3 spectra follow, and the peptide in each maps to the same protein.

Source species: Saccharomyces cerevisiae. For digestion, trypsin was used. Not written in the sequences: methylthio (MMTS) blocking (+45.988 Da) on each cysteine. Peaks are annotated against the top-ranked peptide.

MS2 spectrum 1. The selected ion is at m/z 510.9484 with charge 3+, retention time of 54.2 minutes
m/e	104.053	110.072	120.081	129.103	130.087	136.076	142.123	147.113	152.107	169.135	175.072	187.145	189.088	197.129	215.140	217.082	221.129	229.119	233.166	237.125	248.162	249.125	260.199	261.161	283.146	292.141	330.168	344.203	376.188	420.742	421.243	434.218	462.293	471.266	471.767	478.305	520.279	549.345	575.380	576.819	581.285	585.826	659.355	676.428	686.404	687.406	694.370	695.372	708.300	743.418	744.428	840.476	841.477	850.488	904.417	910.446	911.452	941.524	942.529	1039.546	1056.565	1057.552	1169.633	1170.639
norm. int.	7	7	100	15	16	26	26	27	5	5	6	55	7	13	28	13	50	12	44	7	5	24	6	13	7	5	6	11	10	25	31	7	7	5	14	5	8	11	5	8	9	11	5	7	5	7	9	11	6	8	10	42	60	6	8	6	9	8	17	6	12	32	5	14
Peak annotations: 147.113 is y(1) +K, 260.199 is y(2) +L, 478.305 is y(4) +AF, 549.345 is y(5) +A, 686.404 is y(6) +H, 743.418 is y(7) +G, 840.476 is y(8) +P, 420.742 is y(8)^2, 941.524 is y(9) +T, 471.266 is y(9)^2, 1169.633 is y(11) +LD, 215.140 is b(2) +IT, 129.103 is y(1)-H2O, 130.087 is y(1)-NH3, 197.129 is b(2)-H2O, 344.203 is b(3)-H2O, 187.145 is a(2), 292.141 is internal PGH, 330.168 is internal LDT, 376.188 is internal FLD, 434.218 is internal PGHAA, 581.285 is internal PGHAAF, 110.072 is imm H, 120.081 is imm F
Match: ITFLDTPGHAAFLK (confidence 99%)

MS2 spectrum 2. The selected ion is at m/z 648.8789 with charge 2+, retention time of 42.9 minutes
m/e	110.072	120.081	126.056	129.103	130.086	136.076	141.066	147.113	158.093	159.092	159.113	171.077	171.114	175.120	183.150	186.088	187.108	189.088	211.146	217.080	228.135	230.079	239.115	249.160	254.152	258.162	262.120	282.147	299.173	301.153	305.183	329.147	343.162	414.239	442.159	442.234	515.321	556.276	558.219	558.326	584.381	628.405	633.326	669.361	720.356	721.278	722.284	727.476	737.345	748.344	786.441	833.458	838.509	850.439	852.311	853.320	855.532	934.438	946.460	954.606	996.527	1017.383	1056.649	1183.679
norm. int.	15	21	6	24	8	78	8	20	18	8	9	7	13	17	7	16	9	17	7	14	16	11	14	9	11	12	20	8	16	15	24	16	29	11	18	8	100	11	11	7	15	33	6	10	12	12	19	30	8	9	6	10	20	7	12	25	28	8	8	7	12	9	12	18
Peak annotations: 147.113 is y(1) +K, 305.183 is y(3) +SA, 515.321 is y(5) +PI, 628.405 is y(6) +I, 727.476 is y(7) +V, 855.532 is y(8) +Q, 954.606 is y(9) +V, 1183.679 is y(12) +GGD, 171.114 is b(2) +IG, 228.135 is b(3) +G, 343.162 is b(4) +D, 442.234 is b(5) +V, 669.361 is b(7) +QV, 129.103 is y(1)-H2O, 130.086 is y(1)-NH3, 838.509 is y(8)-NH3, 414.239 is a(5), 230.079 is internal GGD, 329.147 is internal GGDV
Match: IGGDVQVIPISAK (confidence 99%)

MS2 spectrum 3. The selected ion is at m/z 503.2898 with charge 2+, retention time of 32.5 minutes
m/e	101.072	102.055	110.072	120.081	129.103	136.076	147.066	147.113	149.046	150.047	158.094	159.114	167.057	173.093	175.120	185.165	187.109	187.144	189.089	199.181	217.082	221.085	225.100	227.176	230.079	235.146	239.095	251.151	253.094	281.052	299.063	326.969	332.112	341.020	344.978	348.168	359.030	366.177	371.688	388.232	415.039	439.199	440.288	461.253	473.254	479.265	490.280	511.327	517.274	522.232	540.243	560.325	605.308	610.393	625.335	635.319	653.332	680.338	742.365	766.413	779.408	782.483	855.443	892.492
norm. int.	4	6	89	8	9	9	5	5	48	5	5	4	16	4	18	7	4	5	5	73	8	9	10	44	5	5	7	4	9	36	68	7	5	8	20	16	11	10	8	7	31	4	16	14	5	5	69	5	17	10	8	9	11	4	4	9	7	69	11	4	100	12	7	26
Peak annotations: 175.120 is y(1) +R, 388.232 is y(3) +NV, 517.274 is y(4) +E, 680.338 is y(5) +Y, 779.408 is y(6) +V, 892.492 is y(7) +L, 227.176 is b(2) +IL, 158.094 is y(1)-NH3, 199.181 is a(2), 102.055 is imm E, 136.076 is imm Y
Match: ILVYENVR (confidence 99%)

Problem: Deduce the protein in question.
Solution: Translation initiation factor IF-2, mitochondrial (IFM1, P25038).

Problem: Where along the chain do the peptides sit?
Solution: ITFLDTPGHAAFLK (196-209), IGGDVQVIPISAK (286-298), ILVYENVR (664-671).

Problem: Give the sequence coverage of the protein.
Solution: 5% (35 of 676 residues).